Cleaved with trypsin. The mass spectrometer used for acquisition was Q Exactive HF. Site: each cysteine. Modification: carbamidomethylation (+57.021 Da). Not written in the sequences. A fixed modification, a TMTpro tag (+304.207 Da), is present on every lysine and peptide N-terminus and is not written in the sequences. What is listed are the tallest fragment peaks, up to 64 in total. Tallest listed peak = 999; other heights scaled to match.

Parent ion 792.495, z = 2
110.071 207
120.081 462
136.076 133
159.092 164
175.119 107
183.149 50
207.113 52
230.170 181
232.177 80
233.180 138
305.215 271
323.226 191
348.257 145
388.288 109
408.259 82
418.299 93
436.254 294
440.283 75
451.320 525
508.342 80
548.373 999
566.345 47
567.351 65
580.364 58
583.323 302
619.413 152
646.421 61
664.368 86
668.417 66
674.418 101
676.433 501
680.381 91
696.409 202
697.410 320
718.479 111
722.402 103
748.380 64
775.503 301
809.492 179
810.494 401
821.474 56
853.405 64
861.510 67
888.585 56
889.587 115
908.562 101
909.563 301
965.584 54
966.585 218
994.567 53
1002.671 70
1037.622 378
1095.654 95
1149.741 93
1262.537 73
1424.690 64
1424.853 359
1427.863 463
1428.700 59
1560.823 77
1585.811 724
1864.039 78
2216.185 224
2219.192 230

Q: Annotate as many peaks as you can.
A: 120.081 = immonium F | 305.215 = whole tag | 408.259 = a1 | 436.254 = b1 | 451.320 = y1 | 548.373 = y2 | 583.323 = b2 | 619.413 = y3 | 668.417 = a3 | 676.433 = y4 | 696.409 = b3 | 775.503 = y5 | 809.492 = b4 | 888.585 = y6 | 908.562 = b5 | 965.584 = b6

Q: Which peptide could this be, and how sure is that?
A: MFLLVGAPK (confidence 0.99)

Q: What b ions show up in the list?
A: b1, b2, b3, b4, b5 and b6.

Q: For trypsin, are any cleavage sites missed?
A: Zero.